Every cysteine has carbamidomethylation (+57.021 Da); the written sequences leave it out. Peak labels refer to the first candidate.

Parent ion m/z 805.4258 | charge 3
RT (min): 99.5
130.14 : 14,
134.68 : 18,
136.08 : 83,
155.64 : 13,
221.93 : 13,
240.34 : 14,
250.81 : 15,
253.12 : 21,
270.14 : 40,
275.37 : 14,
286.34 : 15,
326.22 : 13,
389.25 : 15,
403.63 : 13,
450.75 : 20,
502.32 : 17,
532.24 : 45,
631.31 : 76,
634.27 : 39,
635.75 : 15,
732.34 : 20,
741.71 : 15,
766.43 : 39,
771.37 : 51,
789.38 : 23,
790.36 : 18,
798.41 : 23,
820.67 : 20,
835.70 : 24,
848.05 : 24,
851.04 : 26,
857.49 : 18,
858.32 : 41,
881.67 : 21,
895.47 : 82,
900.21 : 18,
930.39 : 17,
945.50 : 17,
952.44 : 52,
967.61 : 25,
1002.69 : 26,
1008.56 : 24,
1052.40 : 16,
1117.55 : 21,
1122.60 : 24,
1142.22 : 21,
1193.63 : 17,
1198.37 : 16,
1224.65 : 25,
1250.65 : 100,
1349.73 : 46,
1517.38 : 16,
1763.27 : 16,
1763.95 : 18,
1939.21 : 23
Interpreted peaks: imm Y (136.08); b2-17 (253.12); b2 (270.14); y4 (502.32); b4 (532.24); b5 (631.31); y6 (766.43); b7-18 (771.37); b7 (789.38); y7 (895.47); b8 (952.44); y8 (1008.56); y9 (1122.60); y10 (1193.63); y11 (1250.65); y12 (1349.73)
Suggested sequence: [Acetyl]-INFDVTGYIVGANIETYLLEK
Probability correct: 99%
Chemical formula: C112H172N24O35
Explained intensity: 49%

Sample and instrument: Sample: Homo sapiens. Proteins were digested with trypsin. Fragmentation used: HCD.